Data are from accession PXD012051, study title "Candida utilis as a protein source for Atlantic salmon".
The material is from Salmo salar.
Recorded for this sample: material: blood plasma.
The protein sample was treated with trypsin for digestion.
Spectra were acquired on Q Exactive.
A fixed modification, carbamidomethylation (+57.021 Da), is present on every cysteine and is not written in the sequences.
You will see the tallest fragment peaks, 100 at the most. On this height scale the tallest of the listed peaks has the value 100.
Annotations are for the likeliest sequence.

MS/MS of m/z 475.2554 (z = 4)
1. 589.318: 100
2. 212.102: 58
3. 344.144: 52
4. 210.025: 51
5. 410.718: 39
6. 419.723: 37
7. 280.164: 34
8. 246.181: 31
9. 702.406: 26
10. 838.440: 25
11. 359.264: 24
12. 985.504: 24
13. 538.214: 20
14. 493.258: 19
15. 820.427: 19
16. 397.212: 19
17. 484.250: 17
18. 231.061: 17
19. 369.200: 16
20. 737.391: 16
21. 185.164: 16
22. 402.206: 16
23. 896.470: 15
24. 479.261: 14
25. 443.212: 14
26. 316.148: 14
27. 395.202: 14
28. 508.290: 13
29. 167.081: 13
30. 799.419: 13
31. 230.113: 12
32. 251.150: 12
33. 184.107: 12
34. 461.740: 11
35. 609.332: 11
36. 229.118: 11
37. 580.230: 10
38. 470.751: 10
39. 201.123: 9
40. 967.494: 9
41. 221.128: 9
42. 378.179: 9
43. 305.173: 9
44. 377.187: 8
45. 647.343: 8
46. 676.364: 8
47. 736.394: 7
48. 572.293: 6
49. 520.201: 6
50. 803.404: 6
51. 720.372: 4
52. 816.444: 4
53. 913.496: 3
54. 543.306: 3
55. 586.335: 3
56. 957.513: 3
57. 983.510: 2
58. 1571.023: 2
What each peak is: 246.181 is y_2, 359.264 is y_3, 589.318 is y_5, 702.406 is y_6, 816.444 is y_7, 913.496 is y_8, 395.202 is b_3, 508.290 is b_4, 609.332 is b_5, 305.173 is b_5^2, 737.391 is b_6, 369.200 is b_6^2, 838.440 is b_7, 419.723 is b_7^2, 985.504 is b_8, 493.258 is b_8^2, 572.293 is y_5-NH3, 799.419 is y_7-NH3, 896.470 is y_8-NH3, 378.179 is b_3-NH3, 720.372 is b_6-NH3, 820.427 is b_7-H2O, 410.718 is b_7-H2O^2, 967.494 is b_8-H2O, 484.250 is b_8-H2O^2, 957.513 is a_8, 470.751 is p-H2O^4, 184.107 is internal-PN-CO, 201.123 is internal-IN[Deamidated]-CO, 212.102 is internal-PN, 229.118 is internal-IN[Deamidated], 230.113 is internal-TQ, 231.061 is internal-N[Deamidated]D, 251.150 is internal-HI, 344.144 is internal-IN[Deamidated]D, 443.212 is internal-N[Deamidated]DLV
Best candidate: KEHITQTFPNIN[Deamidated]DLVK (prob. 95%)
Calculated mass: 1896.9945 Da
Share of listed intensity explained: 72%
Backbone bonds with an ion: 11 of 15
Residues whose order the peaks leave open: K1-H3, N12-D13, V15-K16